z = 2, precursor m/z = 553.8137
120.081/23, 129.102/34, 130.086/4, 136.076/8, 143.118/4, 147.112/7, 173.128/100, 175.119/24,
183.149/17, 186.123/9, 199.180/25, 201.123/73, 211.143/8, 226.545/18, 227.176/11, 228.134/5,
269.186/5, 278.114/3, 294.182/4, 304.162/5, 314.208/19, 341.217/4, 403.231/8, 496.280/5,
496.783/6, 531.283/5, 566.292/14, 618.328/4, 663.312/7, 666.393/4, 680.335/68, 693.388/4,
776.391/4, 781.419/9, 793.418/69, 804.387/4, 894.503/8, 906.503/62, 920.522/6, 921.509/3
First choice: SLLLNYVER (prob. 0.99)
PTMs: none
Molecular formula: C50H83N13O15
Monoisotopic mass: 1105.6132 Da
Intensity explained: 73%
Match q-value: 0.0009
Protein match: Methyl-accepting chemotaxis protein (Ferpe_0173, H9U9Y1)
Protein positions: 153-161
Protein's organism: Fervidobacterium pennivorans
Precursor neutral mass: 1105.613 Da
Order not shown by the fragments: S1-L2
Labelled peaks:
immonium Y	136.076
a2	173.128
y1	175.119
int LL-CO	199.180
b2	201.123
int LL	227.176
int LN	228.134
int NY	278.114
y2	304.162
b3	314.208
int LLN	341.217
y3	403.231
y4	566.292
y5-NH3	663.312
y5	680.335
y6-NH3	776.391
y6	793.418
y7	906.503

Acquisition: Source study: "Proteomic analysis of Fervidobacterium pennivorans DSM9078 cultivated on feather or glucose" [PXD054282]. organism=Fervidobacterium pennivorans DSM 9078. Conditions of this sample: strain: DSM 9078; genome: CP003260. Digestion: trypsin. For these measurements the instrument was Orbitrap Exploris 480.